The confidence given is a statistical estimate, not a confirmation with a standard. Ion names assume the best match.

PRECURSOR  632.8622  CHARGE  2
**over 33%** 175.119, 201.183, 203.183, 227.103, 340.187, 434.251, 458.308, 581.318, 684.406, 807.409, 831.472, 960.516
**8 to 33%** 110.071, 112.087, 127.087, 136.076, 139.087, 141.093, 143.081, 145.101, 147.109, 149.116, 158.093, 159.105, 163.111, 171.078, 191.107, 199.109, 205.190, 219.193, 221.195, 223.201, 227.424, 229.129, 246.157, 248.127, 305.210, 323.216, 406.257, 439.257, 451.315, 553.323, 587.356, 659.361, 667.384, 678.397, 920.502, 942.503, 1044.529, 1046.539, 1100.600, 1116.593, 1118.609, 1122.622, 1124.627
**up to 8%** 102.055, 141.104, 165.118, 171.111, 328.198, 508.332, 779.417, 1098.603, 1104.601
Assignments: {"immonium E": 102.055, "immonium R-17": 112.087, "y1-17": 158.093, "y1": 175.119, "y2-17": 229.129, "y2": 246.157, "tag ion": 305.210, "y3-17": 328.198, "internal PEL": 340.187, "a1": 406.257, "b1": 434.251, "internal PELV": 439.257, "y4": 458.308, "a2": 553.323, "b2": 581.318, "y5": 587.356, "y6-17": 667.384, "y6": 684.406, "b4": 807.409, "y7": 831.472, "b5": 920.502}
Call: [iTRAQ8plex]-EFPELVAR (confidence 99%)
Calculated mass: 1263.7130 Da; Precursor error: -2.5 ppm; Stretches of unproven order: none

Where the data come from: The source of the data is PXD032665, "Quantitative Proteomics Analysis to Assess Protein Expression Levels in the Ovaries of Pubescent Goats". The sample material stems from Capra hircus. Experimental condition: strain: Anhui white goat; material: ovary; itraq mix: prepubertal and pubertal ovaries. The proteins had been digested by trypsin. Note that the instrument was Q Exactive HF.